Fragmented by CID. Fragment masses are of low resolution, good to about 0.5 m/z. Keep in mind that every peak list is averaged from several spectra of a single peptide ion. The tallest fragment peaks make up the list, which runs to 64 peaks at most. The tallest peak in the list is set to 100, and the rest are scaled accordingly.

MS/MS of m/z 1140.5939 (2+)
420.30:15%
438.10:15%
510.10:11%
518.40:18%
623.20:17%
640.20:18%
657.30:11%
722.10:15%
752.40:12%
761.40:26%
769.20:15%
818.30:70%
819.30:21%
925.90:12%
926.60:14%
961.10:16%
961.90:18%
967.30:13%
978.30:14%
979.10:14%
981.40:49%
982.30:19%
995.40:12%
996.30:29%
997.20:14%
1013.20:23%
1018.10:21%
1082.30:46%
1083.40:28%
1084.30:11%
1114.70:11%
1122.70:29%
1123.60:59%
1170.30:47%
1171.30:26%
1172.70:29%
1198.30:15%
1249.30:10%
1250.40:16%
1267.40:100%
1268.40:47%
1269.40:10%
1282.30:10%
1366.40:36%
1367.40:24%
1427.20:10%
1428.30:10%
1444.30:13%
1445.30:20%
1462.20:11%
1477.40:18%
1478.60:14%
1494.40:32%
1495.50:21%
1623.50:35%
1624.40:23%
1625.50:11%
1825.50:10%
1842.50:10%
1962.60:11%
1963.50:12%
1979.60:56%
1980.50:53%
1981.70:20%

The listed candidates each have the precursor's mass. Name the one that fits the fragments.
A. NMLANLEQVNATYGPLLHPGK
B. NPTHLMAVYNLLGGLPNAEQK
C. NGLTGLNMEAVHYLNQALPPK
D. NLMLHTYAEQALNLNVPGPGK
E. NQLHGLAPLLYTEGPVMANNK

A - NMLANLEQVNATYGPLLHPGK. Ion matches (b and y): 18 for A, 2 for B, 2 for C, 4 for D and 1 for E.

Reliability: very strong
Assigned peaks: 438.10 [y4], 761.40 [y7], 818.30 [y8], 981.40 [y9], 1082.30 [y10], 1267.40 [y12], 1366.40 [y13], 1494.40 [y14], 1623.50 [y15], 925.90 [y17++], 1018.10 [y19++], 657.30 [b6], 1013.20 [b9], 1198.30 [b11], 1842.50 [b17], 1979.60 [b18], 1249.30 [y12-H2O], 1250.40 [y12-NH3], 640.20 [b6-NH3], 769.20 [b7-NH3], 995.40 [b9-H2O], 996.30 [b9-NH3], 1282.30 [b12-NH3], 1444.30 [b13-H2O], 1445.30 [b13-NH3], 1825.50 [b17-NH3], 1962.60 [b18-NH3], 819.30 [y8 iso1], 982.30 [y9 iso1], 997.20 [b9-NH3 iso1], 1083.40 [y10 iso1], 1268.40 [y12 iso1], 1367.40 [y13 iso1], 1495.50 [y14 iso1], 1624.40 [y15 iso1], 1963.50 [b18-NH3 iso1], 1980.50 [b18 iso1]